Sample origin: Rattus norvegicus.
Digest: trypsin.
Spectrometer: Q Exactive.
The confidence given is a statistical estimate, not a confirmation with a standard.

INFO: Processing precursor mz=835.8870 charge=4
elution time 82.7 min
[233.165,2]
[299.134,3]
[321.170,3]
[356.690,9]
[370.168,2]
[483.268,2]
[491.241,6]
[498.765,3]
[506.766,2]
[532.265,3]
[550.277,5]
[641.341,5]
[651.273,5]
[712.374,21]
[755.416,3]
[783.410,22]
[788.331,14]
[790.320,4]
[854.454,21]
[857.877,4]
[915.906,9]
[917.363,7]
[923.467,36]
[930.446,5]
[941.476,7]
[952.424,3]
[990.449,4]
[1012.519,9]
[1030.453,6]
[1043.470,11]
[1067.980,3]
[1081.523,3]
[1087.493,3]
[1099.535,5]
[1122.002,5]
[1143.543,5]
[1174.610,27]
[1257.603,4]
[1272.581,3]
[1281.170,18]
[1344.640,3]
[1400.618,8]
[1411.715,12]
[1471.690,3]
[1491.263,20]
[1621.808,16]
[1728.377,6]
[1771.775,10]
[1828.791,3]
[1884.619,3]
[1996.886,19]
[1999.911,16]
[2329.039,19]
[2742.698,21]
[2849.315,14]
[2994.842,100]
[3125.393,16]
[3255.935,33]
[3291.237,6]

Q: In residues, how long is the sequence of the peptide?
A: It contains 35 residues.

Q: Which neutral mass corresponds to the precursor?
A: Subtract 1.00728 from the m/z and multiply the result by 4: 3339.519 Da.

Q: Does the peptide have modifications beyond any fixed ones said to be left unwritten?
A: Modified: yes (carbamidomethylation on C31 and carbamidomethylation on C34).

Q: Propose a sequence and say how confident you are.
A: RPAASSAAAASASASSPAGGGGEAQELLEHC[Carbamidomethyl]GVC[Carbamidomethyl]R (very high)

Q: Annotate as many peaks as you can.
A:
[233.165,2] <?>
[299.134,3] <?>
[321.170,3] <b7++>
[356.690,9] <b8++>
[370.168,2] <?>
[483.268,2] <b5>
[491.241,6] <y4>
[498.765,3] <?>
[506.766,2] <b12++>
[532.265,3] <?>
[550.277,5] <b13++>
[641.341,5] <b7>
[651.273,5] <y5>
[712.374,21] <b8>
[755.416,3] <a9>
[783.410,22] <b9>
[788.331,14] <y6>
[790.320,4] <?>
[854.454,21] <b10>
[857.877,4] <y15++>
[915.906,9] <?>
[917.363,7] <y7>
[923.467,36] <b11-H2O>
[930.446,5] <?>
[941.476,7] <b11>
[952.424,3] <?>
[990.449,4] <y19-NH3++>
[1012.519,9] <b12>
[1030.453,6] <y8>
[1043.470,11] <?>
[1067.980,3] <?>
[1081.523,3] <b13-H2O>
[1087.493,3] <?>
[1099.535,5] <b13>
[1122.002,5] <?>
[1143.543,5] <y9>
[1174.610,27] <?>
[1257.603,4] <b15>
[1272.581,3] <y10>
[1281.170,18] <?>
[1344.640,3] <b16>
[1400.618,8] <y11>
[1411.715,12] <?>
[1471.690,3] <y12>
[1491.263,20] <?>
[1621.808,16] <?>
[1728.377,6] <?>
[1771.775,10] <y16>
[1828.791,3] <y17>
[1884.619,3] <?>
[1996.886,19] <y19>
[1999.911,16] <?>
[2329.039,19] <y23>
[2742.698,21] <?>
[2849.315,14] <?>
[2994.842,100] <?>
[3125.393,16] <?>
[3255.935,33] <?>
[3291.237,6] <?>

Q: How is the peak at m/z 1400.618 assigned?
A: The annotation at m/z 1400.618 is y11, which stands for the last 11 residues (QELLEHCGVCR), charge 1+.

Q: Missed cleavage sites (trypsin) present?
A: Count: 0.

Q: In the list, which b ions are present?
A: b5, b7, b8, b9, b10, b11, b12, b13, b15 and b16.